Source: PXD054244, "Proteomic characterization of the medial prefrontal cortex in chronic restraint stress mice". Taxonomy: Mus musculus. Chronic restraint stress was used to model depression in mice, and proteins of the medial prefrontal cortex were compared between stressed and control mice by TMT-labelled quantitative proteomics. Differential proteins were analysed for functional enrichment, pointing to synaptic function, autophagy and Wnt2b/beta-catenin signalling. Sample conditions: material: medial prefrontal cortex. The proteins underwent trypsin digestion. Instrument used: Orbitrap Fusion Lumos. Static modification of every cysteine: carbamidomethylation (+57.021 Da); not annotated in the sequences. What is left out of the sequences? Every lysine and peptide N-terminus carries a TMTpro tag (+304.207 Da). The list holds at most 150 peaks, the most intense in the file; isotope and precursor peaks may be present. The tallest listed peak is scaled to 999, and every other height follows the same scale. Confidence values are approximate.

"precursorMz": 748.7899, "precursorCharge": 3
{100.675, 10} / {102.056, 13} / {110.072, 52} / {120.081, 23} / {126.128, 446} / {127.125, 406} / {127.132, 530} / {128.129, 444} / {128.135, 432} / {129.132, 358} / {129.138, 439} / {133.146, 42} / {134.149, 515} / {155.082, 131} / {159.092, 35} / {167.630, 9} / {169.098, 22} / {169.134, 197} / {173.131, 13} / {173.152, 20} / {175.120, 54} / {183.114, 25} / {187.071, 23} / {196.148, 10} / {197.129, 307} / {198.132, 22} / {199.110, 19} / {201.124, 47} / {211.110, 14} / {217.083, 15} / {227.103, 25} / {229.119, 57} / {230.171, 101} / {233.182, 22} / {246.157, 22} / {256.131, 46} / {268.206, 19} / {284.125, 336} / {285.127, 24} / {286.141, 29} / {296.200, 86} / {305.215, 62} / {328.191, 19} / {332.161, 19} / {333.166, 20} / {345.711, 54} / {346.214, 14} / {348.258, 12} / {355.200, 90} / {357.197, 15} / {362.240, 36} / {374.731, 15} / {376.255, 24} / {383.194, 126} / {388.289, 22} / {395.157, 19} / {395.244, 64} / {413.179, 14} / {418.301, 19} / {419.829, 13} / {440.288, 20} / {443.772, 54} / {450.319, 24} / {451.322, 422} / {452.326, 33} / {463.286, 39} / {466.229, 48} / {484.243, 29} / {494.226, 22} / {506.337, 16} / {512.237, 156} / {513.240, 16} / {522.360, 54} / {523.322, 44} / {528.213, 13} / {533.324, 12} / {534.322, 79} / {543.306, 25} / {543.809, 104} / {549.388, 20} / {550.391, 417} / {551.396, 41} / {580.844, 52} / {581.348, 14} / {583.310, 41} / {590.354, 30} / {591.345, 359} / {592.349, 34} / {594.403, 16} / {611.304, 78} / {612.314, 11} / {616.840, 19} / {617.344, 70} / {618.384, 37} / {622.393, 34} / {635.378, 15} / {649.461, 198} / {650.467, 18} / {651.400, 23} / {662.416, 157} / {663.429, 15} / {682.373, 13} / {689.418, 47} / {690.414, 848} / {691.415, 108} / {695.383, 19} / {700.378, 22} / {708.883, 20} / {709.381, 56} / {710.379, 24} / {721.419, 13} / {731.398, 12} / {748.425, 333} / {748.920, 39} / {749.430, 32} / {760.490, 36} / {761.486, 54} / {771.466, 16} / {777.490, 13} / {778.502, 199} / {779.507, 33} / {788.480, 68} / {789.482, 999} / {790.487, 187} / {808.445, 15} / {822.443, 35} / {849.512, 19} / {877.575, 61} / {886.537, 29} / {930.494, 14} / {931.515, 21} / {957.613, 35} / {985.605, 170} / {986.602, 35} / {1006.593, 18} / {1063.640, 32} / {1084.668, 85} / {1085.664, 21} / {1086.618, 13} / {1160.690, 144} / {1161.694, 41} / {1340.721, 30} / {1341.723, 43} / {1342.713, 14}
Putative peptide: GTAGVVPVVPGEVEVVK
Chance of being right: 0.99
Other possibilities: none
Modified residues: only the fixed ones; Elemental formula: C90[13C]14H176N20[15N]4O29; Calculated monoisotopic mass: 2243.3386 Da; Mass error: +4.1 ppm; Backbone bonds with an ion: 15 of 16; Taxon: Mus musculus; Precursor neutral mass: 2243.348 Da
What each peak is:
789.482 b6
690.414 b5
127.132 reporter ion
134.149 reporter ion
126.128 reporter ion
128.129 reporter ion
129.138 reporter ion
128.135 reporter ion
451.322 y1
550.391 y2
127.125 reporter ion
591.345 b4
129.132 reporter ion
284.125 internal PGE
197.129 internal VP
778.502 y4
649.461 y3
169.134 internal VP-CO
790.487 b6+i
985.605 b8
662.416 a5
512.237 internal PGEVE
1160.690 y8
155.082 internal PG
383.194 internal VPGE
691.415 b5+i
296.200 internal VVP
1084.668 b9
534.322 b3
611.304 internal PGEVEV
305.215 cleaved tag
877.575 y5
229.119 internal EV
761.486 a6
580.844 y8(2+)
201.124 internal EV-CO
523.322 y7-H2O(2+)
133.146 reporter ion
551.396 y2+i
1161.694 y8+i
463.286 b2
362.240 b1
760.490 y4-H2O
957.613 a8
986.602 b8+i
592.349 b4+i
452.326 y1+i
779.507 y4+i
1063.640 y7
286.141 internal GEV
886.537 b7
285.127 internal PGE+i
187.071 internal GE
198.132 internal VP+i
1085.664 b9+i
328.191 internal VEV
650.467 y3+i
513.240 internal PGEVE+i
771.466 b6-H2O
581.348 y8(2+)+i
211.110 internal EV-H2O
102.056 imm E